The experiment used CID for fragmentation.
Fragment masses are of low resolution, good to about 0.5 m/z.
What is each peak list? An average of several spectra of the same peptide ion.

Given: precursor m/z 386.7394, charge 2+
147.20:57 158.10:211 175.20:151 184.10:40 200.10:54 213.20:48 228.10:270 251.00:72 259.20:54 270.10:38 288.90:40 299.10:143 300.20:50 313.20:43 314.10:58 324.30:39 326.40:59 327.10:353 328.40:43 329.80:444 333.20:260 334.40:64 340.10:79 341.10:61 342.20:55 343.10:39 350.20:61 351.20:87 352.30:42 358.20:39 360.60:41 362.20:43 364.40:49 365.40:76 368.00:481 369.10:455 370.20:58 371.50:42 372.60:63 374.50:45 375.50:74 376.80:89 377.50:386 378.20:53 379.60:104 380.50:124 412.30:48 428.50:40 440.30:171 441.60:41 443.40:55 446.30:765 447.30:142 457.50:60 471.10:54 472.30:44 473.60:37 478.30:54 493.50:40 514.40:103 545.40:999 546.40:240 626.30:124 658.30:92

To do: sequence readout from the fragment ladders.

In neutral form, the 2+ precursor at m/z 386.7394 has a mass of 771.464 Da.

From a start of water plus a proton (19.018), the y ions read from the C-terminal end:
y1 147.20: +128.18 = K/Q
y2 333.20: +186.00 = W
y3 446.30: +113.10 = L/I
y4 545.40: +99.10 = V
y5 658.30: +112.90 = L/I
From the last y ion to the intact peptide (MH+): 114.17 = perhaps N, or G + G

b series (read from the N-terminus; start 1.007, a proton):
b(n) 228.10: +227.09 = a gap that fits A + R, or K/Q + V, or L/I + N (order open)
b(n) 327.10: +99.00 = V
b(n) 440.30: +113.20 = L/I
b(n) 626.30: +186.00 = W
Remaining mass between the last b ion and MH+ - H2O: 128.16 = K/Q

What the steps support is [gap 114.17]LVLW(K/Q); they leave the rest open. I and L are not distinguished.

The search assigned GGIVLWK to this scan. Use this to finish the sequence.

GG accounts for the 114.17 gap (calc. 114.043).
Calculated mass 771.464 Da; observed 771.464 Da.

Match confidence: 99%
Annotation:
545.40  y_4
446.30  y_3
329.80  y_5(2+)
377.50  prec-H2O(2+)
327.10  b_4
228.10  b_3
333.20  y_2
546.40  y_4 13C
440.30  b_5
447.30  y_3 13C
626.30  b_6
658.30  y_5
147.20  y_1
200.10  a_3